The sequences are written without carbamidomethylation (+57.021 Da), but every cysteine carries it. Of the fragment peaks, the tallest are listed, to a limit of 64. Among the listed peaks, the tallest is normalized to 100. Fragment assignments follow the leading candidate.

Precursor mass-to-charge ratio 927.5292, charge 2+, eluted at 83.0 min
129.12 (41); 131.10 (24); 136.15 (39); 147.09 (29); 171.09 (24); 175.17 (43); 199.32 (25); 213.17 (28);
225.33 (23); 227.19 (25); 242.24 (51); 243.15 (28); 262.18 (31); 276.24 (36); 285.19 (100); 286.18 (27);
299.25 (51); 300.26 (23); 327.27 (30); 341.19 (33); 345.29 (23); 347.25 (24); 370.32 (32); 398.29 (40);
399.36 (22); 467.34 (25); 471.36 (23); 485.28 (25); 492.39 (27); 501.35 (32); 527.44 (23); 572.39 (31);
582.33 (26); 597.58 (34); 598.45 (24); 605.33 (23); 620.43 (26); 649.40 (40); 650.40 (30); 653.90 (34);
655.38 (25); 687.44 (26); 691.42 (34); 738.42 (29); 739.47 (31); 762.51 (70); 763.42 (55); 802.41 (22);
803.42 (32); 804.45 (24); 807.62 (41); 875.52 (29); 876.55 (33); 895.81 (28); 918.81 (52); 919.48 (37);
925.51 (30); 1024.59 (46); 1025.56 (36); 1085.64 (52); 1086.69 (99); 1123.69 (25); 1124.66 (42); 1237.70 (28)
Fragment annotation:
m/z 147.09: y1 +K
m/z 572.39: y5
m/z 687.44: y6 +D
m/z 925.51: y8 +TH
m/z 1024.59: y9 +V
m/z 1123.69: y10 +V
m/z 242.24: b2 +LQ
m/z 299.25: b3 +G
m/z 471.36: b5 +TA
m/z 762.51: b14 2+
m/z 129.12: y1-H2O
m/z 225.33: b2-NH3
m/z 918.81: precursor-H2O 2+
m/z 1025.56: y9 isotope
Candidate: LQGTAFLVVTHDLQLAK
ID confidence: 0.95
Runners-up: none
Modifications: none | Formula: C85H140N22O24 | Precursor error: +1.5 ppm | Bond coverage: 10 of 16 | Measured neutral mass: 1853.044 Da

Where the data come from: Protein cleavage by trypsin. MS instrument: Orbitrap Fusion Lumos. Fragment masses are of low resolution, good to about 0.5 m/z.